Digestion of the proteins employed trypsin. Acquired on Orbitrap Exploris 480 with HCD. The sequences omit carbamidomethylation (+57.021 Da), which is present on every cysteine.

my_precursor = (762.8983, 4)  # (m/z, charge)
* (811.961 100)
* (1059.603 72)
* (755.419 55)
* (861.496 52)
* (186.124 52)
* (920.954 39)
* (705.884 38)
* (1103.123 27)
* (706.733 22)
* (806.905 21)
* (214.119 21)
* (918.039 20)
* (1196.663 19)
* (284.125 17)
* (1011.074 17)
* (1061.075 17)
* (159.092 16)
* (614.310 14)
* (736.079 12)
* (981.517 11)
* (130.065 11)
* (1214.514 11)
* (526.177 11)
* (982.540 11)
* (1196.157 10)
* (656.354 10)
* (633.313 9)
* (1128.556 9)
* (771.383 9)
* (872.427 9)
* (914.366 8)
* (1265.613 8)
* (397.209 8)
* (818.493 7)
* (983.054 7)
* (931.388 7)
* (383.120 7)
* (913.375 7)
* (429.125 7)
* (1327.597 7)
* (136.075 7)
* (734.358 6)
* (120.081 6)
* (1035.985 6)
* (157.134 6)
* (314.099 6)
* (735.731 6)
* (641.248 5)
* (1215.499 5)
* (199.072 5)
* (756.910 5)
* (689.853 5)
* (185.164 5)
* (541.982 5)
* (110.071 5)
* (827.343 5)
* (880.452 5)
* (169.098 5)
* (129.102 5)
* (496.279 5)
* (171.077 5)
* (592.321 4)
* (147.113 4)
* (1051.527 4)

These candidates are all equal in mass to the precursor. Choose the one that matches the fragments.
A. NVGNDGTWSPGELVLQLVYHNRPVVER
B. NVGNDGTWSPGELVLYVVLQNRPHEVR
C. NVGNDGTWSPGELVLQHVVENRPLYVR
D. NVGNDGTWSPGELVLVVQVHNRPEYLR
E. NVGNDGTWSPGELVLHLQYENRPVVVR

Option D, NVGNDGTWSPGELVLVVQVHNRPEYLR. Matched b and y ions: 15 for A, 15 for B, 15 for C, 19 for D and 15 for E.

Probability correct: 0.99
Assigned peaks: y(9)^2+ at 592.321, y(10)^2+ +Q at 656.354, y(11)^2+ +V at 705.884, y(12)^2+ +V at 755.419, y(13)^2+ +L at 811.961, y(14)^2+ +V at 861.496, y(15)^2+ +L at 918.039, y(16)^2+ +E at 982.540, y(17)^2+ +G at 1011.074, y(18)^2+ +P at 1059.603, y(18)^3+ at 706.733, y(19)^2+ +S at 1103.123, y(19)^3+ at 735.731, y(20)^2+ +W at 1196.157, b(2) +NV at 214.119, b(9) at 931.388, b(12) +PGE at 1214.514, b(13) +L at 1327.597, b(20)^2+ at 1051.527, b(7)-NH3 at 641.248, b(8)-NH3 at 827.343, b(9)-H2O at 913.375, b(9)-NH3 at 914.366, a(2) at 186.124, internal PGE at 284.125, internal PGEL at 397.209, internal PGELV at 496.279, imm. H at 110.071, imm. Y at 136.075, imm. W at 159.092, y(20)^2+ isotope at 1196.663